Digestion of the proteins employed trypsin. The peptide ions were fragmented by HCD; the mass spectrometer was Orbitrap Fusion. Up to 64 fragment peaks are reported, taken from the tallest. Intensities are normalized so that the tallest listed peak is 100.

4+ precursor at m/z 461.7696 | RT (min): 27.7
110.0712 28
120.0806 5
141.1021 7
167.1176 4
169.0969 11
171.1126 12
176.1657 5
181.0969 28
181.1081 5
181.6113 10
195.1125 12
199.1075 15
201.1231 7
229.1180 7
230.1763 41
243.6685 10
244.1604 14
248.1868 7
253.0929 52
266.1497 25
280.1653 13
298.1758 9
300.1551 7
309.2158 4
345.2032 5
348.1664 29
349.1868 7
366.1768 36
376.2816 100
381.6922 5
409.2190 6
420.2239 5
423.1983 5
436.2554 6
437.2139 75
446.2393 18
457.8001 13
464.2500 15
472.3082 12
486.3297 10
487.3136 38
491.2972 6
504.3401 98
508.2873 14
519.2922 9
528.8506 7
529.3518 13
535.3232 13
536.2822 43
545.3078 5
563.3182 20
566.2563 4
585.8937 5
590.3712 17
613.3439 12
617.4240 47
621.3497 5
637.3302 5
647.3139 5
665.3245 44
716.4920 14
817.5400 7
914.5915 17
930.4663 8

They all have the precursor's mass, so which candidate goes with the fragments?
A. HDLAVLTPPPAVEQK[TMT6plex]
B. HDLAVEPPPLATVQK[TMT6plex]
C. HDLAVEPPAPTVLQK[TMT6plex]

C
Matched b and y ions: 6 for A, 9 for B and 16 for C.

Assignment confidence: firm
Identified fragments:
y1	376.2816
y2	504.3401
y3	617.4240
y3++	309.2158
y4	716.4920
y5	817.5400
y6	914.5915
y6++	457.8001
y9++	590.3712
b2	253.0929
b3	366.1768
b4	437.2139
b5	536.2822
b6	665.3245
b7++	381.6922
b9	930.4663
y2-H2O	486.3297
y2-NH3	487.3136
y2-NH3++	244.1604
b3-H2O	348.1664
b6-H2O	647.3139
a4	409.2190
a5	508.2873
a6	637.3302
int. PA-CO	141.1021
int. PP-CO	167.1176
int. PA	169.0969
int. AV	171.1126
int. PT-H2O	181.0969
int. PP	195.1125
int. PT	199.1075
int. TV	201.1231
int. DL	229.1180
int. PPA	266.1497
int. PTV-H2O	280.1653
int. PTV	298.1758
int. DLA	300.1551
int. PPAPT	464.2500
int. PPAPTV	563.3182
Imm-H	110.0712